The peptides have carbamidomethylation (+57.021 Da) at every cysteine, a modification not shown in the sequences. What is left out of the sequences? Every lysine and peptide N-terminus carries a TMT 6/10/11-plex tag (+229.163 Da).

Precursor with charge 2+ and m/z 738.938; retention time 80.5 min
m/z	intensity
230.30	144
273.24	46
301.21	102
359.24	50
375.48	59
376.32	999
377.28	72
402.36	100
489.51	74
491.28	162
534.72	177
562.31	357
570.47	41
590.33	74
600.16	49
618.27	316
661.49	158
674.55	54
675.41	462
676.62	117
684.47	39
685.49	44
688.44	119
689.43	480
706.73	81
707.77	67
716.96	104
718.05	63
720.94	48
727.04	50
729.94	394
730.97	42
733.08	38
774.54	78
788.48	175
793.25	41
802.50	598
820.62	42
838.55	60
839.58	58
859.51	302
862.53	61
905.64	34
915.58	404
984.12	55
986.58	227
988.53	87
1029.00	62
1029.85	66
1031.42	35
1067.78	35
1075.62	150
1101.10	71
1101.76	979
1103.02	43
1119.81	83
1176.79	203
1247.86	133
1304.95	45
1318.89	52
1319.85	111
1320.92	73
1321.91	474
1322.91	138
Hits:
* ATSEAIIADK, 99%
Mods: only the fixed ones | Elemental formula: C59[13C]8H115N13[15N]2O21 | Calculated mass: 1475.8601 Da | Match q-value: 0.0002 | Taxon: Paratrimastix pyriformis | Order not fixed by the main ion series: none
Matched peaks: y1 = 376.32, b9 = 1101.76, b6 = 802.50, b5 = 689.43, y4 = 675.41, b7 = 915.58, precursor-H2O²⁺ = 729.94, y3 = 562.31, b4 = 618.27, y6 = 859.51, b8 = 986.58, y9 = 1176.79, y5 = 788.48, y2 = 491.28, y8 = 1075.62, b1 = 301.21, b2 = 402.36, y7 = 988.53, a6 = 774.54, a4 = 590.33, y1 isotope = 377.28, y1-NH3 = 359.24, a1 = 273.24

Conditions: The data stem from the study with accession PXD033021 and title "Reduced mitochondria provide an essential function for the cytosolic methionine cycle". The sample is from Paratrimastix pyriformis. Sample details: material: cells; tmt channels: differential centrifugation subcellular fractions (LOPIT). Protein digestion was performed with trypsin. Instrument: Orbitrap Fusion, CID. Low-resolution MS/MS; allow 0.5 m/z on fragment masses.